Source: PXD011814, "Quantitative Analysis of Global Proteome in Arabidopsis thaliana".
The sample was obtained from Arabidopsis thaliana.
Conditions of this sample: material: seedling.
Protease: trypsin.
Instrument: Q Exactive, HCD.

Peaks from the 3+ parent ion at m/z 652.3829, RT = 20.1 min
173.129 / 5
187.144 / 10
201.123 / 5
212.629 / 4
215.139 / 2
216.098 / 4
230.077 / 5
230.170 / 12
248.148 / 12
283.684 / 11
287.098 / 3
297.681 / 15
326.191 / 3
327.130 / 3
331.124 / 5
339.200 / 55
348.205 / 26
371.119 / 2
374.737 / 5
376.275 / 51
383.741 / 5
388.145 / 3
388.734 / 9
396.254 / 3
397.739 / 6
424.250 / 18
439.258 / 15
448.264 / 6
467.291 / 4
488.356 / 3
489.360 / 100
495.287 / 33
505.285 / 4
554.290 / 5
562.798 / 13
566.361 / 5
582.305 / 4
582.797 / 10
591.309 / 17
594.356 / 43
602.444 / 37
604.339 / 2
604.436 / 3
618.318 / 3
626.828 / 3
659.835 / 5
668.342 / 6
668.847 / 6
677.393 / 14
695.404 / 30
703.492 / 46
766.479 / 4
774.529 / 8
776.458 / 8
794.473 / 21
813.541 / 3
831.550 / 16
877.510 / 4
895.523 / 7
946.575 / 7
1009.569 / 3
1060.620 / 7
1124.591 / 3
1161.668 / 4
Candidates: {"(tmt)-GHAVTVTNDGATILK(tmt)": "very high"}
Modified residues: a TMT 6/10/11-plex tag on the N-terminus and a TMT 6/10/11-plex tag on K15; Monoisotopic mass: 1954.1253 Da; Share of listed intensity explained: 95%; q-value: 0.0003; Protein match: T-complex protein 1 subunit beta (CCT2, Q940P8); Taxon: Arabidopsis thaliana
Fragment matches: 173.129 [internal VT-CO], 187.144 [internal TI-CO], 201.123 [internal VT], 212.629 [b2++], 215.139 [internal TI], 216.098 [internal TN], 230.077 [internal ND], 230.170 [whole tag], 248.148 [b3++], 287.098 [internal NDG], 297.681 [b4++], 331.124 [internal TND], 339.200 [b5-H2O++], 348.205 [b5++], 376.275 [y1], 388.145 [internal TNDG], 388.734 [b6-H2O++], 396.254 [a2], 397.739 [b6++], 424.250 [b2], 439.258 [b7-H2O++], 448.264 [b7++], 467.291 [a3], 489.360 [y2], 495.287 [b3], 505.285 [b8++], 554.290 [b9-NH3++], 562.798 [b9++], 566.361 [a4], 582.305 [b10-H2O++], 582.797 [b10-NH3++], 591.309 [b10++], 594.356 [b4], 602.444 [y3], 618.318 [b11-NH3++], 626.828 [b11++], 668.342 [b12-H2O++], 668.847 [b12-H2O++ M+1], 677.393 [b5-H2O], 695.404 [b5], 703.492 [y4], 766.479 [a6], 774.529 [y5], 776.458 [b6-H2O], 794.473 [b6], 813.541 [y6-H2O], 831.550 [y6], 877.510 [b7-H2O], 895.523 [b7], 946.575 [y7], 1009.569 [b8], 1060.620 [y8], 1124.591 [b9], 1161.668 [y9]